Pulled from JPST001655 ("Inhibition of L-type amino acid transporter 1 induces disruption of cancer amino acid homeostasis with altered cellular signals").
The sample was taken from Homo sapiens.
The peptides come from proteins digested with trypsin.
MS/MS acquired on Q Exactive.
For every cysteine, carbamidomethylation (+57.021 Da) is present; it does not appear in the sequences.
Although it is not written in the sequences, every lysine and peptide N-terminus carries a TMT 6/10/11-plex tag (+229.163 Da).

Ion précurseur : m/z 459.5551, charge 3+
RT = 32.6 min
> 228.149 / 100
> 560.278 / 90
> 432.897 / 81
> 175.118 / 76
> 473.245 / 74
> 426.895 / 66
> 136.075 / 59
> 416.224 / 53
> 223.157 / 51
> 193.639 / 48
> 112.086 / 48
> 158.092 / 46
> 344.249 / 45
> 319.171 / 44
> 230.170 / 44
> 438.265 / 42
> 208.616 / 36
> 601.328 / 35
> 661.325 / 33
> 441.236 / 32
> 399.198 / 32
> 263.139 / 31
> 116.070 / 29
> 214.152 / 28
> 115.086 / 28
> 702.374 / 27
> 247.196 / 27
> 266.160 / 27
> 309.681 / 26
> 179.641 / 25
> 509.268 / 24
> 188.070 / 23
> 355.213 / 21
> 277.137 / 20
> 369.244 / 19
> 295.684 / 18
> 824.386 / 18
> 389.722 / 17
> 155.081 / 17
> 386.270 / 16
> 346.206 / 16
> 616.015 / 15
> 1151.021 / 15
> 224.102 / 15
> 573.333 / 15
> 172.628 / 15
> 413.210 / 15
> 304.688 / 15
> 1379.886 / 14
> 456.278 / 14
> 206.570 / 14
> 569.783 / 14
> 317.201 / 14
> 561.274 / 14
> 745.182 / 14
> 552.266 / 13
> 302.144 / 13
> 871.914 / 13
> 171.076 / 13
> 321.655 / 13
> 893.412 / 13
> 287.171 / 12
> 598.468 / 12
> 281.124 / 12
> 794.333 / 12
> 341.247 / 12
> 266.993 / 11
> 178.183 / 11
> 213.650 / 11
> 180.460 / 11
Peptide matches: {"RS[Phospho]YTSGPGSR": 0.99}
Mods: phosphorylation on S2 | Calculated mass: 1375.6448 Da | Precursor mass error: -1.0 ppm | Share of listed intensity explained: 50% | Cleavages seen: 8 of 9 | Protein: Keratin, type II cytoskeletal 8 (KRT8, P05787) | Position in protein: 23-32 | Species: Homo sapiens | Specificity: one end was not made by the enzyme | Residues whose order the peaks leave open: G8-S9
Marked peaks: imm R-NH3 112.09; imm Y 136.08; int GP 155.08; y1-NH3 158.09; y1 175.12; b1 2+ 193.64; y4 2+ 208.62; b2-H3PO4 2+ 228.15; cleaved tag 230.17; b2 2+ 277.14; y3-NH3 302.14; b3-H3PO4 2+ 309.68; y3 319.17; b1 386.27; y4-NH3 399.20; y4 416.22; prec-H3PO4 3+ 426.90; y5 473.25; b8-H3PO4 2+ 509.27; y6 560.28; y7 661.33; y8 824.39; y9-H3PO4 893.41